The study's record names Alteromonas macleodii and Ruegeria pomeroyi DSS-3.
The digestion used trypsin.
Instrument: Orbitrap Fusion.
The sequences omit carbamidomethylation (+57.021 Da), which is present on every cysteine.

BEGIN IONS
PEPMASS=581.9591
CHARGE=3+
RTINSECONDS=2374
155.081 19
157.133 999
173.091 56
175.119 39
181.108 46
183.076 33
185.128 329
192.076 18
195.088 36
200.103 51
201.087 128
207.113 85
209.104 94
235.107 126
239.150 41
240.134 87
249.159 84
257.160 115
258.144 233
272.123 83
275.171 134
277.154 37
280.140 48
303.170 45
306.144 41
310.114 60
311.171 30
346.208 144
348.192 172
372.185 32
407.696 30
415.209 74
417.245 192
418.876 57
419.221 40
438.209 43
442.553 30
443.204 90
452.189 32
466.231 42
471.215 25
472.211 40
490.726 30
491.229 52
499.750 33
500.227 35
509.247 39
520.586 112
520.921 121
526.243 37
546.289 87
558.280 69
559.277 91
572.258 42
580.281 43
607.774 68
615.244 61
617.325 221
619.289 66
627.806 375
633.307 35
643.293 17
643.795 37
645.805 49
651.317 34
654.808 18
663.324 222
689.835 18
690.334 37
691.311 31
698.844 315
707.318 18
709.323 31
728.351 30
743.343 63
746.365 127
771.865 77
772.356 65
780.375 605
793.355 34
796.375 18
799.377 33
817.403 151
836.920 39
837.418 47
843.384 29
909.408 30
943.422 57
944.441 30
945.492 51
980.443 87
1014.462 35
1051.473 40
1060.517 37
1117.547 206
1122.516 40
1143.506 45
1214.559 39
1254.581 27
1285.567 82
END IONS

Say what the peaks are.
275.171 -> y2+ | 346.208 -> y3+ | 417.245 -> y4+ | 546.289 -> y5+ | 617.325 -> y6+ | 746.365 -> y7+ | 817.403 -> y8+ | 945.492 -> y9+ | 1060.517 -> y10+ | 1117.547 -> y11+ | 559.277 -> y11++ | 627.806 -> y12++ | 663.324 -> y13++ | 698.844 -> y14++ | 466.231 -> y14+++ | 780.375 -> y15++ | 520.586 -> y15+++ | 836.920 -> y16++ | 558.280 -> y16+++ | 185.128 -> b2+ | 348.192 -> b3+ | 799.377 -> b8+ | 257.160 -> y2-H2O+ | 258.144 -> y2-NH3+ | 728.351 -> y7-H2O+ | 619.289 -> y12-NH3++ | 654.808 -> y13-NH3++ | 689.835 -> y14-H2O++ | 690.334 -> y14-NH3++ | 771.865 -> y15-NH3++ | 157.133 -> a2+ | 173.091 -> internal-AE-CO | 181.108 -> internal-AH-CO | 183.076 -> internal-AE-H2O | 195.088 -> internal-HG | 200.103 -> internal-AQ | 201.087 -> internal-AE | 207.113 -> internal-YA-CO | 209.104 -> internal-AH | 235.107 -> internal-YA | 249.159 -> internal-LY-CO | 272.123 -> internal-AEA | 277.154 -> internal-LY | 280.140 -> internal-AAH | 306.144 -> internal-YAA | 310.114 -> internal-HGD | 372.185 -> internal-GDKA | 438.209 -> internal-HGDK | 443.204 -> internal-YAAH | 520.921 -> y15+++ 13C | 837.418 -> y16++ 13C

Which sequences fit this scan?
1. ALYAAHGDKAEAEAAQK: near certain, 99%